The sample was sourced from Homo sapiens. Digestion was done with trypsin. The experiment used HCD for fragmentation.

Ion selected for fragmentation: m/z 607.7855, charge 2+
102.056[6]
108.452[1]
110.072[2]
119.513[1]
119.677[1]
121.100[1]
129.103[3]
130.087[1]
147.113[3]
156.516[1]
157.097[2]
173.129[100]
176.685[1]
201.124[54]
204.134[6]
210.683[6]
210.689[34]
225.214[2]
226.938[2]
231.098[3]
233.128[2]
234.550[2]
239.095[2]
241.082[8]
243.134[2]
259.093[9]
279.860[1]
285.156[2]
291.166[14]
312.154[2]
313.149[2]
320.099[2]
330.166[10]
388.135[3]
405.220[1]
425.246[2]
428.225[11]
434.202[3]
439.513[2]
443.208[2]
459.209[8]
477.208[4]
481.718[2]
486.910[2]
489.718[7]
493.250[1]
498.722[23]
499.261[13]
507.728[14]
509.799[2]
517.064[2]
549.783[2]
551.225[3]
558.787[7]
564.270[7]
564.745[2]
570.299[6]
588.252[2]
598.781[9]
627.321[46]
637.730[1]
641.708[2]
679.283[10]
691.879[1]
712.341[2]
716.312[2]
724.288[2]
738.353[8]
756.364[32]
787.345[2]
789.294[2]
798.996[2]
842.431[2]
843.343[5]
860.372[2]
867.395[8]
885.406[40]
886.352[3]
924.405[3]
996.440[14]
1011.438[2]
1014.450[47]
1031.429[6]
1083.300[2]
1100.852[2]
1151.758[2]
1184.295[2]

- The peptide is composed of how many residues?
  A total of 12 residues.

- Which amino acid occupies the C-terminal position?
  Lysine, symbol K.

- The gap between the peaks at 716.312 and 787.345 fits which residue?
  It works out to 71.033, which fits alanine (A) (residue mass 71.037).

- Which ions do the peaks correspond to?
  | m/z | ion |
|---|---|
| 147.11 | y1 |
| 204.13 | y2 |
| 291.17 | y3 |
| 428.23 | y4 |
| 499.26 | y5 |
| 570.30 | y6 |
| 627.32 | y7 |
| 756.36 | y8 |
| 885.41 | y9 |
| 443.21 | y9++ |
| 1014.45 | y10 |
| 507.73 | y10++ |
| 564.27 | y11++ |
| 201.12 | b2 |
| 330.17 | b3 |
| 459.21 | b4 |
| 588.25 | b5 |
| 716.31 | b7 |
| 787.35 | b8 |
| 924.41 | b9 |
| 1011.44 | b10 |
| 129.10 | y1-H2O |
| 130.09 | y1-NH3 |
| 738.35 | y8-H2O |
| 867.40 | y9-H2O |
| 434.20 | y9-H2O++ |
| 996.44 | y10-H2O |
| 498.72 | y10-H2O++ |
| 312.15 | b3-H2O |
| 173.13 | a2 |
| 598.78 | p-H2O++ |
| 231.10 | EE-CO internal |
| 241.08 | EE-H2O internal |
| 243.13 | LE internal |
| 259.09 | EE internal |
| 388.14 | EEE internal |
| 102.06 | imm(E) |
| 110.07 | imm(H) |

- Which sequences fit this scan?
  SLEEEGAAHSGK (confidence 0.99)

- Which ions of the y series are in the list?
  y1, y2, y3, y4, y5, y6, y7, y8, y9, y10 and y11.

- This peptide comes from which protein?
  AT-rich interactive domain-containing protein 5A (ARID5A, Q03989), residues 446 to 457.